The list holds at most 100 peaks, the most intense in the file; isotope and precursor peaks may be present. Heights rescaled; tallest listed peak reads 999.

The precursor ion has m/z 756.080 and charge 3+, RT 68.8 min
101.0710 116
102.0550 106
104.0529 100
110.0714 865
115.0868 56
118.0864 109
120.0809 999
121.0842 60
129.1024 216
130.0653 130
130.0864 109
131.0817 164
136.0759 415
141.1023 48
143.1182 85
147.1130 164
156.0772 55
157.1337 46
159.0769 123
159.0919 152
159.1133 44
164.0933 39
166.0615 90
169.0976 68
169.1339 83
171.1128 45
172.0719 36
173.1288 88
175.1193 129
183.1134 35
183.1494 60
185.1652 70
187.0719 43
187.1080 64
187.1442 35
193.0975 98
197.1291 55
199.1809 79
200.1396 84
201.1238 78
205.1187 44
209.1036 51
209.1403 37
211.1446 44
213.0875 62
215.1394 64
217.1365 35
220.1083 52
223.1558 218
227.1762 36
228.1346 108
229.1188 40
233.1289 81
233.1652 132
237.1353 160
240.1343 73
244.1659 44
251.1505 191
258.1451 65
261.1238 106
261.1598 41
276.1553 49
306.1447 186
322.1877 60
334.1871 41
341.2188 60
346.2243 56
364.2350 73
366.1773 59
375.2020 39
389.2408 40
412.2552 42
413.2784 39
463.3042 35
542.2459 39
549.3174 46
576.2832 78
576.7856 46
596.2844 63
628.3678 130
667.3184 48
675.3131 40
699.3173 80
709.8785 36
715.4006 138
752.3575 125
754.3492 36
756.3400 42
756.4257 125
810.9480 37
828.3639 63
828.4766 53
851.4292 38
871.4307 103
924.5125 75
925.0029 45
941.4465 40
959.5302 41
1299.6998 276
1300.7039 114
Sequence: SAFINILAHPATAMISPAALEK
Probability: 0.99
Chemical formula: C103H168N26O29S; Share of listed intensity explained: 45%; Bond coverage: 12 of 21; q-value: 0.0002; Precursor neutral mass: 2265.218 Da; Termini: one end was not made by the enzyme
Explained peaks: imm E 102.0550, imm M 104.0529, imm H 110.0714, imm F 120.0809, imm F isotope 121.0842, y1-H2O 129.1024, y1-NH3 130.0864, a2 131.0817, y1 147.1130, b2 159.0769, int(PAA) 240.1343, y2-H2O 258.1451, y2 276.1553, b3 306.1447, int(LAH) 322.1877, int(INI) 341.2188, int(FIN) 375.2020, y3 389.2408, int(NILA) 412.2552, y6 628.3678, y14-H2O++ 709.8785, y7 715.4006, y16++ 810.9480, y8 828.4766, y18++ 924.5125, y9 959.5302, y13 1299.6998, y13 isotope 1300.7039

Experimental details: The sample was digested using trypsin. Dissociation method: HCD.